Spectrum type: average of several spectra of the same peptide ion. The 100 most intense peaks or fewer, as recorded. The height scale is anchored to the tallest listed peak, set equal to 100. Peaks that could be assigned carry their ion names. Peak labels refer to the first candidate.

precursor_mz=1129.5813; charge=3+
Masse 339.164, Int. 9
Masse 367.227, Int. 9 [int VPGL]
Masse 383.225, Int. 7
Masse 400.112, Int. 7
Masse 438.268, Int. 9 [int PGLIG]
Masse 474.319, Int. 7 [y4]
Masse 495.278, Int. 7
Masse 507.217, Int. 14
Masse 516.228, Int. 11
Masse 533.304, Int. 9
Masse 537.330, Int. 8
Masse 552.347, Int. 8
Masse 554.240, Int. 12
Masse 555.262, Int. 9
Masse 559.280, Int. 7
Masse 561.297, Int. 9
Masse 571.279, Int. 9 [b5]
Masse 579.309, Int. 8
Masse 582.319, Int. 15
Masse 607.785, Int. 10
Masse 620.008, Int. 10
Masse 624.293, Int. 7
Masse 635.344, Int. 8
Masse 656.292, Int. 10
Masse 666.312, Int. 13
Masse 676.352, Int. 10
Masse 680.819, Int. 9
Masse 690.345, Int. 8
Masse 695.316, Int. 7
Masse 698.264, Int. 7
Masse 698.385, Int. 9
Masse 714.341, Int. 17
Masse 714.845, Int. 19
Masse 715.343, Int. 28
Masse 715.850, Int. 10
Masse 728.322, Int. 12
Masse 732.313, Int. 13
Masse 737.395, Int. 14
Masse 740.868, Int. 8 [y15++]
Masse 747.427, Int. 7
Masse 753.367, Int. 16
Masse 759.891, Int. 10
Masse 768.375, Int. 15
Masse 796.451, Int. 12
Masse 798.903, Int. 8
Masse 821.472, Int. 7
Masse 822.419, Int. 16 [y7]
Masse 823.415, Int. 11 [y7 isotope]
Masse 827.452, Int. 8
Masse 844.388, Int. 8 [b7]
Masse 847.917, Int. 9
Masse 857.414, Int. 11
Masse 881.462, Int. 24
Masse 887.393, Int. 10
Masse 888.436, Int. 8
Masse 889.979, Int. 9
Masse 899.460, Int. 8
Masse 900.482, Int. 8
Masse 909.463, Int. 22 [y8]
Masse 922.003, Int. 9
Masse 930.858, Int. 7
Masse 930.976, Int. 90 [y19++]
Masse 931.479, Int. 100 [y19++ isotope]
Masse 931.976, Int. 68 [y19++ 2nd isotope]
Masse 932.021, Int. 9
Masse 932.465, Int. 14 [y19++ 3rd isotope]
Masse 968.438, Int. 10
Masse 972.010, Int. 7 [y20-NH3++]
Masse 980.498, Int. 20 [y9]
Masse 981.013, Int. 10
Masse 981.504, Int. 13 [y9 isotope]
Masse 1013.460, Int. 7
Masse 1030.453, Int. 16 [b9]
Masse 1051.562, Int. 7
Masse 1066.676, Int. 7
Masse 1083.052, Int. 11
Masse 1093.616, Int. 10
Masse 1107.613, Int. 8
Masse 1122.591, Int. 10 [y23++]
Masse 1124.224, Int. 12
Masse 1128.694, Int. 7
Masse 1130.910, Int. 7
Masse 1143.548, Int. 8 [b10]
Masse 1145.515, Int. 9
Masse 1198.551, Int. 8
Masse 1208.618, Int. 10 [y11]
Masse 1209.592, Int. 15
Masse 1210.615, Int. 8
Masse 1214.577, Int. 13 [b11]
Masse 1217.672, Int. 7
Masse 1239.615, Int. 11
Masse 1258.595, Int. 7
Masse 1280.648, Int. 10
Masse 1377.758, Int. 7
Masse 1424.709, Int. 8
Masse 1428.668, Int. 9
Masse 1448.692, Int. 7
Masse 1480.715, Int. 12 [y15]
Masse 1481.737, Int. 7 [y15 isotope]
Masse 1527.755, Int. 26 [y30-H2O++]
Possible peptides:
#1 NLSQQC[Carbamidomethyl]LN[Deamidated]ALANVVPGLIGGSADLASSNM[Oxidation]TLLK - favoured
#2 N[Deamidated]LSQQC[Carbamidomethyl]LNALANVVPGLIGGSADLASSNM[Oxidation]TLLK - outside chance
Species: Zea mays

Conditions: Origin (species): Zea mays. The data were collected using CID fragmentation.